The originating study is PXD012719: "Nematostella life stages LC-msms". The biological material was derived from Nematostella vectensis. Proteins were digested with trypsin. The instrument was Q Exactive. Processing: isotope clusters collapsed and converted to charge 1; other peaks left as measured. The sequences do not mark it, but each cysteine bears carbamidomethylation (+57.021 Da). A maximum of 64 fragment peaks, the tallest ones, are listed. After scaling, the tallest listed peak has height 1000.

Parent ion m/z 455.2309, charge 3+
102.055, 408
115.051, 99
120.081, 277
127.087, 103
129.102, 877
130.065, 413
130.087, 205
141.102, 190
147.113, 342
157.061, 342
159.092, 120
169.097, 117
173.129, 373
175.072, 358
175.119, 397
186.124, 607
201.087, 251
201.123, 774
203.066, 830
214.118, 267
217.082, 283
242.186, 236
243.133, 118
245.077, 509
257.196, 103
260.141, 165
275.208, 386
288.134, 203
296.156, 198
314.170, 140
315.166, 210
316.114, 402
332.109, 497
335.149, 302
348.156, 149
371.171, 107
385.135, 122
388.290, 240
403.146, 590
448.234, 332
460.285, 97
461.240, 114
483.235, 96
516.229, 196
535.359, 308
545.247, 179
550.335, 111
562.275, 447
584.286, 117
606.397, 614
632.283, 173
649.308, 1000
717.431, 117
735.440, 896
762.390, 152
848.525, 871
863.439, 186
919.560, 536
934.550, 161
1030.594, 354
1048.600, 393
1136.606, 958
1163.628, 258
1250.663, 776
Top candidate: NVTWTLSNLCR
ID confidence: very high
Lower-ranked matches: none in contention
Modifications: only the fixed ones; Mass error: -0.4 ppm; Matched intensity: 21%; Bonds covered: 9 of 10; Protein: Importin subunit alpha (NEMVEDRAFT_v1g195115, A7T055)
Identified fragments:
| m/z | ion |
|---|---|
| 159.092 | imm W |
| 175.119 | y1 |
| 186.124 | a2 |
| 214.118 | b2 |
| 315.166 | b3 |
| 335.149 | y2 |
| 448.234 | y3 |
| 483.235 | b4-H2O |
| 545.247 | y4-NH3 |
| 562.275 | y4 |
| 584.286 | b5-H2O |
| 632.283 | y5-NH3 |
| 649.308 | y5 |
| 762.390 | y6 |
| 863.439 | y7 |